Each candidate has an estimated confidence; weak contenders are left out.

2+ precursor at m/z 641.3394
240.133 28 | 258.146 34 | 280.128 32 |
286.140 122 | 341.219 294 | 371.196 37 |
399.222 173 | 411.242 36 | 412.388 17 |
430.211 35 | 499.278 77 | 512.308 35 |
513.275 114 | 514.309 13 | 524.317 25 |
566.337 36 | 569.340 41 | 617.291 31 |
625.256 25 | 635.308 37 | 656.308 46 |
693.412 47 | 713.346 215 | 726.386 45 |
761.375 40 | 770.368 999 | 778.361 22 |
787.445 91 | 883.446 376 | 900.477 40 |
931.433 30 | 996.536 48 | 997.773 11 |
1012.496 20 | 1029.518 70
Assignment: [Formyl]-SGIIIGAEGDPPK
Match confidence: moderate
Lower-ranked matches: -
Observed mass: 1280.664 Da
Fragment matches:
y(8)	770.37
y(9)	883.45
y(3)	341.22
y(7)	713.35
b(4)	399.22
b(3)	286.14
y(10)	996.54
b(5)	512.31
a(3)	258.15

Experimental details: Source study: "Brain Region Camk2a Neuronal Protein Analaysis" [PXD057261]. Taxonomy: Mus musculus. Experimental condition: extract: BONCAT-labelled protein enrichment (DBCO beads). The proteins underwent trypsin digestion. Analysis was carried out on timsTOF Pro.